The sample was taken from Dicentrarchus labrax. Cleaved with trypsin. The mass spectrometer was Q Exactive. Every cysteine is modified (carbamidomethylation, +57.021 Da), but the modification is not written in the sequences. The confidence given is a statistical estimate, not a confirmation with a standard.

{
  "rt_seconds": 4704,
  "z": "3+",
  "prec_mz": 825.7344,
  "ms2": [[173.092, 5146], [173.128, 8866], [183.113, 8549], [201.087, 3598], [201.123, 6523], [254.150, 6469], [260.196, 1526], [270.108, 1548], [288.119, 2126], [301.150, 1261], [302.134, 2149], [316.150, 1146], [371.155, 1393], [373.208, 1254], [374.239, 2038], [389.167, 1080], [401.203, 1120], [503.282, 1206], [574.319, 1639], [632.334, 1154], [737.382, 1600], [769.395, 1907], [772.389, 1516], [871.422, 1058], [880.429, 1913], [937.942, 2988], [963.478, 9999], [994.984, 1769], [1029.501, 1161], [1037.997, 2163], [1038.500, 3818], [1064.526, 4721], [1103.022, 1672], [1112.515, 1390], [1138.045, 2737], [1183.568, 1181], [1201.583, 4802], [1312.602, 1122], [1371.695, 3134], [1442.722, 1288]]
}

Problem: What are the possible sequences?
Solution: {"VTAESLDSETAGLHTPEYAENLK": 0.99}

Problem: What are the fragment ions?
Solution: 260.20 = y2, 374.24 = y3, 503.28 = y4, 574.32 = y5, 737.38 = y6, 963.48 = y8, 1064.53 = y9, 1201.58 = y10, 1371.70 = y12, 1442.72 = y13, 772.39 = y14++, 880.43 = y16++, 937.94 = y17++, 1038.00 = y19++, 1138.05 = y21++, 201.12 = b2, 401.20 = b4, 1183.57 = y10-H2O, 871.42 = y16-H2O++, 183.11 = b2-H2O, 254.15 = b3-H2O, 173.13 = a2, 373.21 = a4, 173.09 = TA internal, 201.09 = AE internal, 270.11 = AES-H2O internal, 288.12 = AES internal, 302.13 = TAE internal, 316.15 = SLD internal, 389.17 = TAES internal, 1038.50 = y19++ M+1

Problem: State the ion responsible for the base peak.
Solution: The identity of the m/z 963.478 peak is y8: the last 8 residues (PEYAENLK), charge 1+.

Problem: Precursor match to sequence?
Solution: The mass error is 0.0 ppm, as the calculated m/z is 825.7344.

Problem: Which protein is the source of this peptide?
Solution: Electron transfer flavoprotein-ubiquinone oxidoreductase (etfdh, A0A8C4HPZ1), residues 425 to 447.

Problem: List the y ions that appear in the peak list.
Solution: y2, y3, y4, y5, y6, y8, y9, y10, y12, y13, y14, y16, y17, y19 and y21.